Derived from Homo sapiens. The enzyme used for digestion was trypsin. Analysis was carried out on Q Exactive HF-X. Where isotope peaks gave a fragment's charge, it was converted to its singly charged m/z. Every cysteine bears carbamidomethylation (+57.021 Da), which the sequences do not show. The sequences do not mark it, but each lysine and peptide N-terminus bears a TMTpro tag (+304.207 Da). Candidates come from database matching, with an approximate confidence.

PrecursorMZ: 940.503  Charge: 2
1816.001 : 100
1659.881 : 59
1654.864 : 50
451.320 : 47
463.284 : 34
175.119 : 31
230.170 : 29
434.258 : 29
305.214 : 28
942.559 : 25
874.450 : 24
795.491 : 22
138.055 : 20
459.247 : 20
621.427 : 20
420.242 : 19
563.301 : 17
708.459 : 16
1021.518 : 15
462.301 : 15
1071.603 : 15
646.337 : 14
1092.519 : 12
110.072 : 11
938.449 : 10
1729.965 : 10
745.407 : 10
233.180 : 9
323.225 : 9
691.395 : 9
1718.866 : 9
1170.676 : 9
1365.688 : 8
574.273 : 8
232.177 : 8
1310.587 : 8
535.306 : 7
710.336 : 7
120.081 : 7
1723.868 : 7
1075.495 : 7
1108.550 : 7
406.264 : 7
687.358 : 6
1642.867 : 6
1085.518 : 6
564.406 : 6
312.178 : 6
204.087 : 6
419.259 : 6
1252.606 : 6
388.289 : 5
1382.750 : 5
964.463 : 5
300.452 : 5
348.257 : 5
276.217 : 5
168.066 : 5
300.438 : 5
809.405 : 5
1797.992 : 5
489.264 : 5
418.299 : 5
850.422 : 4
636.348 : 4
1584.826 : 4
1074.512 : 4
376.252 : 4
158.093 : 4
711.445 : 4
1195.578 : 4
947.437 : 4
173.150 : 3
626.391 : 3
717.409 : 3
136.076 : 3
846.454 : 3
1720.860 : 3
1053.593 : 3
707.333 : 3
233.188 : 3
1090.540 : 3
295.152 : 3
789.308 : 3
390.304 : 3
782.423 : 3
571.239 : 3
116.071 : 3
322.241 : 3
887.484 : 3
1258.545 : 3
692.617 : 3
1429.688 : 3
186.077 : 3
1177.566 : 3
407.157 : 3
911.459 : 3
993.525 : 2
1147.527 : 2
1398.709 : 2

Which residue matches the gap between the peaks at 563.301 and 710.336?
The gap amounts to 147.035; the matching residue is methionine (M) with oxidation at residue mass 147.035.

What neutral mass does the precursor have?
Mass (neutral) 1878.991 Da, computed as (m/z − 1.00728) × 2.

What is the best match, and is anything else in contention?
1. EEM(+15.99)VEFSSGLK (99%)

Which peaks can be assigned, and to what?
120.081 = immonium F | 305.214 = intact tag | 406.264 = a1 | 434.258 = b1 | 451.320 = y1 | 535.306 = a2 | 563.301 = b2 | 564.406 = y2 | 621.427 = y3 | 646.337 = b3-CH4SO | 708.459 = y4 | 710.336 = b3 | 745.407 = b4-CH4SO | 795.491 = y5 | 809.405 = b4 | 874.450 = b5-CH4SO | 938.449 = b5 | 942.559 = y6 | 1021.518 = b6-CH4SO | 1053.593 = y7-H2O | 1071.603 = y7 | 1085.518 = b6 | 1108.550 = b7-CH4SO | 1170.676 = y8 | 1195.578 = b8-CH4SO | 1252.606 = b9-CH4SO | 1365.688 = b10-CH4SO | 1382.750 = y10-CH4SO | 1429.688 = b10

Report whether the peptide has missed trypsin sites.
None present.

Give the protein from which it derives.
ATP synthase F(1) complex subunit alpha, mitochondrial (ATP5F1A, P25705), residues 93 to 103.

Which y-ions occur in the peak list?
y1, y2, y3, y4, y5, y6, y7 and y8.

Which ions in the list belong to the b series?
b1, b2, b3, b4, b5, b6 and b10.